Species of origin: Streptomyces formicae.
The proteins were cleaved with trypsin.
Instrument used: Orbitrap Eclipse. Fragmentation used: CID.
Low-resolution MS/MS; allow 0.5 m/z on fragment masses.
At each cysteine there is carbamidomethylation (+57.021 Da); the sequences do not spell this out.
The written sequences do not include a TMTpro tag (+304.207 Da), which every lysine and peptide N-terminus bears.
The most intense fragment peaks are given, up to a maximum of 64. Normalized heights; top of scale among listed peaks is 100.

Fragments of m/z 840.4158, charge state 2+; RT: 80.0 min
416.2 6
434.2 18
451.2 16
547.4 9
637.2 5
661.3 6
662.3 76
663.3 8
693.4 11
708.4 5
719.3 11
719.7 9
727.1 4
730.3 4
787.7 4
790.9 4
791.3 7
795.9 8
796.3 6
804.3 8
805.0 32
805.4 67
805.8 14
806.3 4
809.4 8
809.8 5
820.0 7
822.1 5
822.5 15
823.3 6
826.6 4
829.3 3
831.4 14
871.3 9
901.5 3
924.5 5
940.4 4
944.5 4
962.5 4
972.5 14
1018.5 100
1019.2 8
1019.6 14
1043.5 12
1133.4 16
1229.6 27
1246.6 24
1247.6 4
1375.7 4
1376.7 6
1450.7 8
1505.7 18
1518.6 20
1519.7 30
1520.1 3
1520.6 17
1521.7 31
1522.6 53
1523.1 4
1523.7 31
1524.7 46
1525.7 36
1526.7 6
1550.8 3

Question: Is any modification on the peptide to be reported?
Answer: Negative.

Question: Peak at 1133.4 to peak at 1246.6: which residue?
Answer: The match is leucine or isoleucine (L/I): gap 113.2, residue mass 113.1.

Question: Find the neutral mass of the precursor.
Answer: With 1.00728 as the proton mass, (m/z − 1.00728) × 2 = 1678.817 Da.

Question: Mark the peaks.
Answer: b1 = 434.2 | y3 = 451.2 | b2 = 547.4 | y5 = 637.2 | b3 = 662.3 | b3 M+1 = 663.3 | y6 = 708.4 | b4-H2O = 791.3 | b4 = 809.4 | precursor-H2O^2 = 831.4 | y7 = 871.3 | a5 = 944.5 | b5 = 972.5 | y8 = 1018.5 | b6 = 1043.5 | y9 = 1133.4 | b8 = 1229.6 | y10 = 1246.6 | y10 M+1 = 1247.6 | b9 = 1376.7 | b10 = 1505.7

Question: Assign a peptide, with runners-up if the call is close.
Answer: ELDFYAGEFER - 0.99